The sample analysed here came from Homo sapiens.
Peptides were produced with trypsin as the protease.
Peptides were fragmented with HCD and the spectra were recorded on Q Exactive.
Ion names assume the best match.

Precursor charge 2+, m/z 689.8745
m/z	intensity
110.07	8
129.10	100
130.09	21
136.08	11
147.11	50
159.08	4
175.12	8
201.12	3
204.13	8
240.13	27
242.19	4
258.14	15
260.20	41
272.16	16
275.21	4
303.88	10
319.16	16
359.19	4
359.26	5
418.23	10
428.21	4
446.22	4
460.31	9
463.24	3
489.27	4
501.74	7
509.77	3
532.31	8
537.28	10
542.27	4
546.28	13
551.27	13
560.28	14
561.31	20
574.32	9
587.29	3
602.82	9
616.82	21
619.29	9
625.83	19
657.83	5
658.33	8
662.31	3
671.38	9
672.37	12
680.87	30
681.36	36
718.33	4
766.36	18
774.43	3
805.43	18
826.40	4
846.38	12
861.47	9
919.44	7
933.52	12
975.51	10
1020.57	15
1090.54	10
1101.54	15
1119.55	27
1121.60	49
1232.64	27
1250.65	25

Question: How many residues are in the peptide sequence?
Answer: It contains 12 residues.

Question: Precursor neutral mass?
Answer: (m/z − 1.00728) × 2 = 1377.734 Da.

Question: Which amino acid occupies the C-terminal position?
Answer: K = lysine.

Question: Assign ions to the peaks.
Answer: y1-18 (129.10); y1-17 (130.09); y1 (147.11); internal TV (201.12); b2-18 (240.13); y2-18 (242.19); b2 (258.14); y2 (260.20); b3 (359.19); y3 (359.26); a4 (418.23); b4-18 (428.21); b4 (446.22); y4 (460.31); b9-18^2 (501.74); b10-18^2 (551.27); b10^2 (560.28); y10^2 (561.31); b5 (574.32); b11^2 (616.82); y11^2 (625.83); parent-18^2 (680.87); parent-17^2 (681.36); y7 (805.43); b8 (919.44); y8 (933.52); b10-18 (1101.54); b10 (1119.55); y10 (1121.60); b11 (1232.64); y11 (1250.65)

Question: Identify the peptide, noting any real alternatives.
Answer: KETSKDTETVLK
How sure: firm, 99%

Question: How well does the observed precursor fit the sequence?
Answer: Computed m/z 689.8748, giving -0.5 ppm error.

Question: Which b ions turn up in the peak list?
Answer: b2, b3, b4, b5, b8, b10 and b11.

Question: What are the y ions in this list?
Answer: y1, y2, y3, y4, y7, y8, y10 and y11.

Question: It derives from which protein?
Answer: ADP-ribosylation factor GTPase-activating protein 3 (ARFGAP3, Q9NP61), residues 381 to 392.